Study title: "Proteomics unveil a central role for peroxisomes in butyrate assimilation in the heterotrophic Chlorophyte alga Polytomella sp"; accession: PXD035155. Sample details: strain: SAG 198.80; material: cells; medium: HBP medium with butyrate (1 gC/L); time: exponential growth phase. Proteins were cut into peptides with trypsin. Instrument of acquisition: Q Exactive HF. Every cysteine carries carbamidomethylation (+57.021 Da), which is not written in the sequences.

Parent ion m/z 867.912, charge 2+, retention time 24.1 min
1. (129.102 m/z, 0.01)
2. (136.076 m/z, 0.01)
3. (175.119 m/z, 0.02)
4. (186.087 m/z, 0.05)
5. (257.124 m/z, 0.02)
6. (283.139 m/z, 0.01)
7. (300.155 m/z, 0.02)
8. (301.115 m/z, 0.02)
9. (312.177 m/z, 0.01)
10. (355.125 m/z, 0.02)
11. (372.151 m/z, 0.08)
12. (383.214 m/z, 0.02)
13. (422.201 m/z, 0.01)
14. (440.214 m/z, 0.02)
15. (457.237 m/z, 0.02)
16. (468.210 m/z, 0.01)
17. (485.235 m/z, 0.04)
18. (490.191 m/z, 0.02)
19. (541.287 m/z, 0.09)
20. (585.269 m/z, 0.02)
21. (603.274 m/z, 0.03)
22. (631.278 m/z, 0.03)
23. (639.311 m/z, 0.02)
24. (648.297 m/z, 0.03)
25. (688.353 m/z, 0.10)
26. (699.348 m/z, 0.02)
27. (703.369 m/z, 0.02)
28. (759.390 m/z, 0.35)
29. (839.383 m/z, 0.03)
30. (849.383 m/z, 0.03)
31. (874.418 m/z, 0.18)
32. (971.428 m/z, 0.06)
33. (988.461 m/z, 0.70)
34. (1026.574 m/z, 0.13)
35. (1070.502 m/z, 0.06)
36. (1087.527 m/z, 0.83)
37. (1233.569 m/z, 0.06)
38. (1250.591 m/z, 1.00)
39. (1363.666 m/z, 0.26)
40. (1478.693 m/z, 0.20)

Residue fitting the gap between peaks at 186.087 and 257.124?
The separation is 71.037, consistent with alanine (A) at residue mass 71.037.

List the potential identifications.
ANADLYVNDAFGTAHR (confidence 99%)

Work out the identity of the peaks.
{"imm Y": 136.076, "y1": 175.119, "b2": 186.087, "b3": 257.124, "int. ADL": 300.155, "int. NAD": 301.115, "y2": 312.177, "b4-NH3": 355.125, "b4": 372.151, "y3": 383.214, "a5": 457.237, "b5-NH3": 468.210, "b5": 485.235, "y5": 541.287, "b6-NH3": 631.278, "b6": 648.297, "y6": 688.353, "y7": 759.390, "y8": 874.418, "y9-NH3": 971.428, "y9": 988.461, "y10-NH3": 1070.502, "y10": 1087.527, "y11": 1250.591, "y12": 1363.666, "y13": 1478.693}

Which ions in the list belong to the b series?
b2, b3, b4, b5 and b6.

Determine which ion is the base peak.
The signal at m/z 1250.591 corresponds to y11, namely the last 11 residues (YVNDAFGTAHR), charge 1+.